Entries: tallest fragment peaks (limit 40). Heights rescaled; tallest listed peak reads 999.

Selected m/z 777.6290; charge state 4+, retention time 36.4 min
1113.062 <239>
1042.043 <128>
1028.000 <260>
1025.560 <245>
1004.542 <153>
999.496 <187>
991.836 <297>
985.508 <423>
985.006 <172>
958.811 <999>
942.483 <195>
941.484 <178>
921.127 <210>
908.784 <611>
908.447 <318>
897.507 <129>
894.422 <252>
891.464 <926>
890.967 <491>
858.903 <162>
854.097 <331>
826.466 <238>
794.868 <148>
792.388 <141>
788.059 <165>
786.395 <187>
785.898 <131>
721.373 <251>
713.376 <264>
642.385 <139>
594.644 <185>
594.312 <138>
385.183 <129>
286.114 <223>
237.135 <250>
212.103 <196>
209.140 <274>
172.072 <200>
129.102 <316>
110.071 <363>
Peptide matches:
1. NGNVYPTHGLGPIAQYMNLARKDDCFGR	strong
Modified residues: none
Monoisotopic mass: 3106.4865 Da
Matched intensity: 35%
Cleavages seen: 11 of 27
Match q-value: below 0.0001
Protein match: Glycosyl hydrolase family 109 protein 1 (Amuc_0017, B2UL75)
Species: Akkermansia muciniphila
Measured neutral mass: 3106.487 Da
Order taken from the database: N1-G2, P6-T7, G9-L10, P12-I13, Y16-R28
Fragment annotation: imm H 110.071, b(2)+ 172.072, b(3)+ 286.114, b(4)+ 385.183, y(21)+++ 788.059, y(13)++ 794.868, y(23)+++ 854.097, y(14)++ 858.903, y(15)++ 894.422, y(24)+++ 908.447, y(24)+++ isotope 908.784, y(25)+++ 941.484, y(17)++ 999.496, y(18)++ 1028.000, y(20)++ 1113.062

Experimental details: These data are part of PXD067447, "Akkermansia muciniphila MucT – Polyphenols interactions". Sample organism: Akkermansia muciniphila ATCC BAA-835. The enzyme used for digestion was trypsin. Mass spectrometer Orbitrap Exploris 480, fragmentation HCD.